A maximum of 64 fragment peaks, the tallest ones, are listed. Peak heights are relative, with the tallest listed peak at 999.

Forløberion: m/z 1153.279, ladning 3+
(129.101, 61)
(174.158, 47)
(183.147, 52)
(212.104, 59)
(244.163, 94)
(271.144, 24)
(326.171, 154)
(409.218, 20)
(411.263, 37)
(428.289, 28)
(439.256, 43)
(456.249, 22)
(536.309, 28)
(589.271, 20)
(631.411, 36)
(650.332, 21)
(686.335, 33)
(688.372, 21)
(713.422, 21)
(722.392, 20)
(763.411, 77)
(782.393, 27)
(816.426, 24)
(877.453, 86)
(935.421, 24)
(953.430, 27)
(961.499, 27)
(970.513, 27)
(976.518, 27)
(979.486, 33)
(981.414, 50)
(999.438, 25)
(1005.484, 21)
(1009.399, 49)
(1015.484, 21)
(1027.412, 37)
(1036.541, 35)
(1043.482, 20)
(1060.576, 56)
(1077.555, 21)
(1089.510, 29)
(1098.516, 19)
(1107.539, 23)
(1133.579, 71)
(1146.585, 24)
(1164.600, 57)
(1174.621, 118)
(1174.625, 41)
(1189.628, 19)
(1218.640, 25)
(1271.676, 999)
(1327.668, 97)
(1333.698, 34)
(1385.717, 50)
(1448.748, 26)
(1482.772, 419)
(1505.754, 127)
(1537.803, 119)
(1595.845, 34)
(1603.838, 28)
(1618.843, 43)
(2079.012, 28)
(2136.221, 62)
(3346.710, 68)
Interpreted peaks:
- y3 +YAR, 409.22
- y7, 763.41
- y8 +N, 877.45
- y9 +V, 976.52
- y10 +T, 1077.56
- y11 +P, 1174.62
- y12 +P, 1271.68
- y13 +N, 1385.72
- y14 +P, 1482.77
- y15 +I, 1595.85
- b6, 722.39
- b9 +TNV, 1036.54
- b10 +Q, 1164.60
- b11 +Y, 1327.67
- b13 +PI, 1537.80
- b10-H2O, 1146.59
- int(PN), 212.10
- int(PID), 326.17
- int(IPID), 439.26
- int(PIPID), 536.31
Peptide candidates:
#1 YGKPIYTNVQYPIPIDIPNPPTVNPTGVYAR, almost certain
Modifications: none; Chemical formula: C162H245N39O45; Monoisotopic mass: 3456.8082 Da; Share of listed intensity explained: 60%; Bonds covered: 15 of 30

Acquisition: Enzyme: trypsin.